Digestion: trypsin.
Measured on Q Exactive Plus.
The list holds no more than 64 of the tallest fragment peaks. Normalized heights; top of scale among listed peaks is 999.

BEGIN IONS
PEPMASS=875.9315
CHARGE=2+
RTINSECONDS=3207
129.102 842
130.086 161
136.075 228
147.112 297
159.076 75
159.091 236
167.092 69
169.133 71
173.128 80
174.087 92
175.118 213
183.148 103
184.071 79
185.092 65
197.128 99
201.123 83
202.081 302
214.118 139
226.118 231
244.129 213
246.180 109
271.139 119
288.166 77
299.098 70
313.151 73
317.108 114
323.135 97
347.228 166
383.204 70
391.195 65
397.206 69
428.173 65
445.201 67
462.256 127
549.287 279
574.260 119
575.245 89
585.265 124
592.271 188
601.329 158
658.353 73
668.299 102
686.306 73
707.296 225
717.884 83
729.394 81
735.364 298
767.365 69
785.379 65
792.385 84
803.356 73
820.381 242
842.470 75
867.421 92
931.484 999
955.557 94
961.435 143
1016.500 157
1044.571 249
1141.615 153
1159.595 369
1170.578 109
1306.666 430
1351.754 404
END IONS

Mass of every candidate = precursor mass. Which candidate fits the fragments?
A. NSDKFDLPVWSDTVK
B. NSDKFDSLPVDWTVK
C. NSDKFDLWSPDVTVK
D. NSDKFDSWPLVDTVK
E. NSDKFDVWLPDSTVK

It is A, NSDKFDLPVWSDTVK.

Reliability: 90%
Annotated peaks: 147.112 is y1, 246.180 is y2, 347.228 is y3, 462.256 is y4, 549.287 is y5, 735.364 is y6, 931.484 is y8, 1044.571 is y9, 1159.595 is y10, 1306.666 is y11, 717.884 is y12^2, 202.081 is b2, 317.108 is b3, 445.201 is b4, 592.271 is b5, 707.296 is b6, 820.381 is b7, 1016.500 is b9, 129.102 is y1-H2O, 130.086 is y1-NH3, 184.071 is b2-H2O, 299.098 is b3-H2O, 428.173 is b4-NH3, 574.260 is b5-H2O, 575.245 is b5-NH3, 803.356 is b7-NH3, 174.087 is a2, 792.385 is a7, 867.421 is precursor-NH3^2, 169.133 is PV-CO internal, 173.128 is TV-CO internal, 197.128 is PV internal, 201.123 is TV internal, 244.129 is DK internal, 383.204 is PVW internal, 391.195 is DKF internal, 585.265 is PVWSD internal, 159.091 is immonium W